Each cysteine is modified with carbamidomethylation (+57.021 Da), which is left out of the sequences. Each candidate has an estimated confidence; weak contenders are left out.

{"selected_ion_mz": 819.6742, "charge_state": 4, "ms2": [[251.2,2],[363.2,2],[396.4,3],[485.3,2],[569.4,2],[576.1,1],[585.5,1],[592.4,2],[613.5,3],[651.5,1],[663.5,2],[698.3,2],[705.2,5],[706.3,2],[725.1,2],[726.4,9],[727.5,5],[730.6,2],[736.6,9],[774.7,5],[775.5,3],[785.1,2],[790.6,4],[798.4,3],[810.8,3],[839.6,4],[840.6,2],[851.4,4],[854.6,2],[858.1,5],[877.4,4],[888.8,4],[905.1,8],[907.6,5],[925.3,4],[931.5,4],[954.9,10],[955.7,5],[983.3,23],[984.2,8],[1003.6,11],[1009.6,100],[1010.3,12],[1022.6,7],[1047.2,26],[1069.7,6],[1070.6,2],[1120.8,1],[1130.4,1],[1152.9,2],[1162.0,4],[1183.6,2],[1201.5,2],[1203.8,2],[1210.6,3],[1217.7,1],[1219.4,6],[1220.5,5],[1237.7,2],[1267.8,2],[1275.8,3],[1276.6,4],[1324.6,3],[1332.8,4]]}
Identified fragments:
907.6 y9
1022.6 y10
1237.7 y12
905.1 y18^2
954.9 y19^2
983.3 y20^2
736.6 y22^3
1162.0 y23^2
1219.4 y24^2
1275.8 y25^2
1009.6 y29^3
613.5 b5
726.4 b6
839.6 b7
1069.7 b9
1010.3 b29^3
396.4 b3-H2O
1047.2 y21^2 or y30^3
727.5 b6 13C
840.6 b7 13C
1070.6 b9 13C
Candidate: HIYAQIIDDNKGVTLAQASSKDSDIATTATK
Confidence: near certain, 99%
Alternative assignments: nothing close
Elemental formula: C140H231N39O51
Calculated mass: 3274.6681 Da
Precursor mass error: -0.1 ppm
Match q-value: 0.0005
Source protein: Large ribosomal subunit protein uL18 (rplR, A6QJ76)
Position in protein: 39-69
Observed mass: 3274.668 Da
Order taken from the database: H1-I2, Y3-Q5, N10-K11, T14-S19, S20-K21, S23-A29, T30-K31

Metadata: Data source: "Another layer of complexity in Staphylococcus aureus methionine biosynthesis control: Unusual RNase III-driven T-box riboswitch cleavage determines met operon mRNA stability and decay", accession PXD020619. The biological source of the sample is Staphylococcus aureus subsp. aureus str. Newman. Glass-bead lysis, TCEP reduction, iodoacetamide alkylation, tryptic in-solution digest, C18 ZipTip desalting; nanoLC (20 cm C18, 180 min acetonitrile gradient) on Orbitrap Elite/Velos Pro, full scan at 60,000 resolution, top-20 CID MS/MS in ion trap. Recorded for this sample: strain: Newman; material: cells; medium: chemically defined medium without methionine; treatment: methionine addition after methionine deprivation; dose: 10 mM methionine. Digest: trypsin. Fragment m/z values are accurate only to about 0.5.